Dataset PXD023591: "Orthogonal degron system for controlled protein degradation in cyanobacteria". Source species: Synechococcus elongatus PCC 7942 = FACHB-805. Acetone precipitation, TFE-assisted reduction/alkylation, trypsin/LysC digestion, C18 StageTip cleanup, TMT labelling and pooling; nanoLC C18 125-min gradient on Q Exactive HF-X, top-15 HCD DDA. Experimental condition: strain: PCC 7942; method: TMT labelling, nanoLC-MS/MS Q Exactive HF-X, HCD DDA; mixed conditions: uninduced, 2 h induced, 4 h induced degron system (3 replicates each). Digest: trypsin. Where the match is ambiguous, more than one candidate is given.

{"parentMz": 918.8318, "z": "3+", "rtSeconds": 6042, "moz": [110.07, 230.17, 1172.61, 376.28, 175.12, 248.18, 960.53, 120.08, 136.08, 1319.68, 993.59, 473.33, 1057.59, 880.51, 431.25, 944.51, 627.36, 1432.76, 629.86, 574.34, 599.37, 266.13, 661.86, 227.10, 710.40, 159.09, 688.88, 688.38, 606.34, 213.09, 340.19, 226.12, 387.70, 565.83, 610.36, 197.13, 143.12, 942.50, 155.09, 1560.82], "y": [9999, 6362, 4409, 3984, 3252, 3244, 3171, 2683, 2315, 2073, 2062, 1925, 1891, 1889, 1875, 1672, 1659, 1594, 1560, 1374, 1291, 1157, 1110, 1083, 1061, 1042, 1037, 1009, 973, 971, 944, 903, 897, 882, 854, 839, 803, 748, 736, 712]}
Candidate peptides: {"[TMT6plex]-SNPVM[Oxidation]LGLHQLFPDFWPELIR": "high"}
Matched intensity: 71%; Backbone bonds with an ion: 10 of 20; Protein match: CO2 hydration protein (chpX, Q8VPV3); Protein positions: 135-155; Organism: Synechococcus elongatus
Matched peaks: imm H 110.07 | imm F 120.08 | imm W 159.09 | y1 175.12 | PV internal 197.13 | PD internal 213.09 | PE internal 227.10 | cleaved tag 230.17 | HQ internal 266.13 | PEL internal 340.19 | b2 431.25 | a4 599.37 | y5-17 610.36 | b4 627.36 | b10^2 661.86 | b5-64 710.40 | b7-64 880.51 | b7 944.51 | y7 960.53 | b8-64 993.59 | b8 1057.59 | y9 1172.61 | y10 1319.68 | y11 1432.76 | y12 1560.82